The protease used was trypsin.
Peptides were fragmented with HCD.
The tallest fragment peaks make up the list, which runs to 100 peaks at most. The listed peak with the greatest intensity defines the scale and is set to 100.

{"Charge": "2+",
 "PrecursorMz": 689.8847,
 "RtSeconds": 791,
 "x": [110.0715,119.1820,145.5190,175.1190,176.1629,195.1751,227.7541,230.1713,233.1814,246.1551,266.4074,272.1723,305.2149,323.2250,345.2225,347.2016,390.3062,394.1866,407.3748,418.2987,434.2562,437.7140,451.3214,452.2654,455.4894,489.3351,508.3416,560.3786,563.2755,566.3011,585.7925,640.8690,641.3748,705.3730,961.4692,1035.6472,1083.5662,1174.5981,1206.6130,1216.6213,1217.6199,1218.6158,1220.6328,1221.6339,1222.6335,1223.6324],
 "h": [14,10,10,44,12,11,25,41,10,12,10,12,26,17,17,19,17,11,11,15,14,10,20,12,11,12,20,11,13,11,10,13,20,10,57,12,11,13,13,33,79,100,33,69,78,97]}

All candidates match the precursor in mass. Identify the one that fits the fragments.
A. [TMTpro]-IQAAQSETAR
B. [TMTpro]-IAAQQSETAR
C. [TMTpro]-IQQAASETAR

Answer: B ([TMTpro]-IAAQQSETAR). How many b and y ions match? 6 for A, 8 for B and 6 for C.

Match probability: 99%
Explained peaks:
* 175.12 = y1
* 246.16 = y2
* 305.21 = tag ion
* 347.20 = y3
* 390.31 = a1
* 418.30 = b1
* 489.34 = b2
* 560.38 = b3
* 563.28 = y5
* 961.47 = y9